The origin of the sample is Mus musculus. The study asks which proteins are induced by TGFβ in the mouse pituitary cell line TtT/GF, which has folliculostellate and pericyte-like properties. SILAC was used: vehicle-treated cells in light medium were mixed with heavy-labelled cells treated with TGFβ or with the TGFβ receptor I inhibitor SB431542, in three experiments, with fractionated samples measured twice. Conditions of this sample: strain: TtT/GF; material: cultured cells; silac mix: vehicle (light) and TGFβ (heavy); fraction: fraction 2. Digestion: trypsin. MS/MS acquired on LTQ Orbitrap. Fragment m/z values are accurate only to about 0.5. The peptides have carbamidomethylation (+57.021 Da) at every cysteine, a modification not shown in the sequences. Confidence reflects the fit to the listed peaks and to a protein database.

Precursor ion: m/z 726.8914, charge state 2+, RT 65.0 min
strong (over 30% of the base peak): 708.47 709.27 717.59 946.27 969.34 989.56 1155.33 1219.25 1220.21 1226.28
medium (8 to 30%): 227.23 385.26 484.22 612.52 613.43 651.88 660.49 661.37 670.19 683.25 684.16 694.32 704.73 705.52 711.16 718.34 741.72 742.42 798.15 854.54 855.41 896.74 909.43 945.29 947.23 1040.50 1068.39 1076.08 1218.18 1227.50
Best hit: LLADANLEEVTMK(+6)
Confidence: 99%
Modified residues: a heavy SILAC label on K13 | Chemical formula: C56[13C]6H107N15O22S | Monoisotopic mass: 1451.7637 Da | Precursor mass error: +3.1 ppm | Explained intensity: 49% | Backbone bonds with an ion: 8 of 12 | Protein's organism: Mus musculus | Residues the ladder does not order: A5-N6, E9-V10, T11-K13
Labelled peaks:
y3: 385.26
y5: 613.43
y6: 742.42
y7: 855.41
y9: 1040.50
y10: 1155.33
y11: 1226.28
y12^2+: 670.19
b2: 227.23
b7: 711.16
b10: 1068.39
b7-17: 694.32
b5 or y4: 484.22
y8 or b9: 969.34
prec-18^2+: 717.59